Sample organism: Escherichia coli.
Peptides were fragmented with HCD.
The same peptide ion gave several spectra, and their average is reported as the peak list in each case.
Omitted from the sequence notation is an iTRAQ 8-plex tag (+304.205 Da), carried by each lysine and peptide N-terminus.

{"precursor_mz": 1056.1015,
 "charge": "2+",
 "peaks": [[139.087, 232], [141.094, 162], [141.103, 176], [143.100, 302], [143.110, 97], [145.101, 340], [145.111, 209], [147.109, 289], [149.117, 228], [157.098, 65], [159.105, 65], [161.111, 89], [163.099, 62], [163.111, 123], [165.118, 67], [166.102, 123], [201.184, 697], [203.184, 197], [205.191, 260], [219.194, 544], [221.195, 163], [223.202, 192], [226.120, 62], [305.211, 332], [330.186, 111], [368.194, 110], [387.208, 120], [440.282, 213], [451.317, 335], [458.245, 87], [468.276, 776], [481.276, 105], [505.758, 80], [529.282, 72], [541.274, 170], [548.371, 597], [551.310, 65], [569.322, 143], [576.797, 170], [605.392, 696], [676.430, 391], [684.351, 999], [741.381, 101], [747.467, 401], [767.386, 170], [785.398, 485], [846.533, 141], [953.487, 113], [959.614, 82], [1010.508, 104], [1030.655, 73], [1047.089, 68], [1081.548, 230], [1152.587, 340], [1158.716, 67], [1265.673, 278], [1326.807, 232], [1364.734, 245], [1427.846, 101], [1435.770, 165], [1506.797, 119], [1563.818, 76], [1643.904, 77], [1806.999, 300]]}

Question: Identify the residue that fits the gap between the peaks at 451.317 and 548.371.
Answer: Observed difference: 97.054. Matching residue: proline (P). Residue mass: 97.053.

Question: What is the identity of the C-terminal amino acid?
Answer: That is lysine (K).

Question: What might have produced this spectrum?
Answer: YTDTPAGAALVAAGPK 99%

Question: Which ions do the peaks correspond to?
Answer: 684.351 is b3; 468.276 is b1; 605.392 is y3; 548.371 is y2; 785.398 is b4; 747.467 is y5; 676.430 is y4; 1152.587 is b9; 451.317 is y1; 305.211 is cleaved tag; 1265.673 is b10; 1364.734 is b11; 1326.807 is y12; 1081.548 is b8; 440.282 is a1; 767.386 is b4-H2O; 1435.770 is b12; 569.322 is b2; 846.533 is y6; 1506.797 is b13; 953.487 is b6; 368.194 is internal-PAGAA; 481.276 is internal-PAGAAL; 1010.508 is b7; 1427.846 is y13; 959.614 is y7; 1643.904 is y15; 1563.818 is b14; 1030.655 is y8; 1047.089 is prec-H2O++; 1158.716 is y10; 551.310 is b2-H2O; 226.120 is internal-PAG